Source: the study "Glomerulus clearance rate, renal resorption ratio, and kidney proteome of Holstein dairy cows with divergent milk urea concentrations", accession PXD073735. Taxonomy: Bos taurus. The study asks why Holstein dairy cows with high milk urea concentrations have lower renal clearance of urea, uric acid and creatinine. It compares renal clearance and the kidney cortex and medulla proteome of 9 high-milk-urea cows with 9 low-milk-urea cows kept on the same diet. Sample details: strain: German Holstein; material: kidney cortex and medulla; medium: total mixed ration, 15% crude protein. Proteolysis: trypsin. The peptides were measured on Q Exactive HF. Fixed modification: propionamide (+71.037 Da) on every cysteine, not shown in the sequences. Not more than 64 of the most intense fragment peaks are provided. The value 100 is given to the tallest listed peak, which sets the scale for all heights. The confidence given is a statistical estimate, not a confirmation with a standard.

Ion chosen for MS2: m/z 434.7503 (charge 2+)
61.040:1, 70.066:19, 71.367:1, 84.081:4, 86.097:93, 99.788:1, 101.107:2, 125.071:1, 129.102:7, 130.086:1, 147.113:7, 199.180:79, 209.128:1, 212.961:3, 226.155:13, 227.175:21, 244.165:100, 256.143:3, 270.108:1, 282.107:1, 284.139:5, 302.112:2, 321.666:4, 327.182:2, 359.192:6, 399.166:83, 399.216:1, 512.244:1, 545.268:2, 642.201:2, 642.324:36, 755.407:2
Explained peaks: 70.066 immonium P; 84.081 immonium K-NH3; 86.097 immonium L/I; 101.107 immonium K; 129.102 y1-H2O; 130.086 y1-NH3; 147.113 y1; 199.180 a2; 226.155 y2-H2O; 227.175 b2; 244.165 y2; 256.143 internal PW-CO; 284.139 internal PW; 302.112 internal WD; 321.666 y5++; 359.192 y3; 399.166 internal PWD; 545.268 y4; 642.324 y5; 755.407 y6
Top candidate: LLPWDPK, firm
Chemical formula: C43H65N9O10 | Intensity explained: 97% | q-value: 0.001 | Taxon: Bos taurus | Neutral mass: 867.486 Da | Stretches of unproven order: none